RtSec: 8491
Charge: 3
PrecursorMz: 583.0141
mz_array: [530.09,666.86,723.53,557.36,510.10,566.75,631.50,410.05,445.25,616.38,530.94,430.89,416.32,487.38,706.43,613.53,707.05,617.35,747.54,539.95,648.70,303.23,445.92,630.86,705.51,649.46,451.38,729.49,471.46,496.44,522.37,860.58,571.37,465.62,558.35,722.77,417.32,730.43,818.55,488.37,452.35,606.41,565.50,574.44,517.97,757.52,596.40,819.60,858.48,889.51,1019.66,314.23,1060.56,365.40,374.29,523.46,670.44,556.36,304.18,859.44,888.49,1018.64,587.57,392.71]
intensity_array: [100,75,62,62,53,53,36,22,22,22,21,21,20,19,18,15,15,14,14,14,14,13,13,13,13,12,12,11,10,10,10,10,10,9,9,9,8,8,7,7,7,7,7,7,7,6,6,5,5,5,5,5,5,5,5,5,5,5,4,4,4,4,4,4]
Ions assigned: y(2) 303.23 | y(6)(2+) 365.40 | y(3) 416.32 | b(6)(2+) 445.25 | y(8)(2+) 465.62 | y(4) 487.38 | y(4) 13C 488.37 | b(7)(2+) 510.10 | b(8)-H2O(2+) 557.36 | b(8)(2+) 566.75 | b(3)-H2O 574.44 | y(5) 616.38 | b(9)(2+) 630.86 | b(10)(2+) 666.86 | b(4) 705.51 | y(6) 729.49 | b(5) 818.55 | y(7) 858.48 | b(6) 889.51 | b(7) 1018.64
Proposed peptides:
1. (tmtpro)-ISSLLAELEAIQR: 90%
Calculated mass: 1746.0212 Da
Precursor mass error: -0.4 ppm
Explained intensity: 42%
Backbone bonds with an ion: 8 of 12
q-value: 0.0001
Protein's organism: Homo sapiens

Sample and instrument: The analysed material came from Homo sapiens. The sample: strain: HEK293T; material: cultured cells; extract: AHA-labelled newly synthesized proteins, streptavidin enrichment. Digest: trypsin. The spectra come from Orbitrap Fusion Lumos, and fragmentation was by CID. Low-resolution MS/MS; allow 0.5 m/z on fragment masses.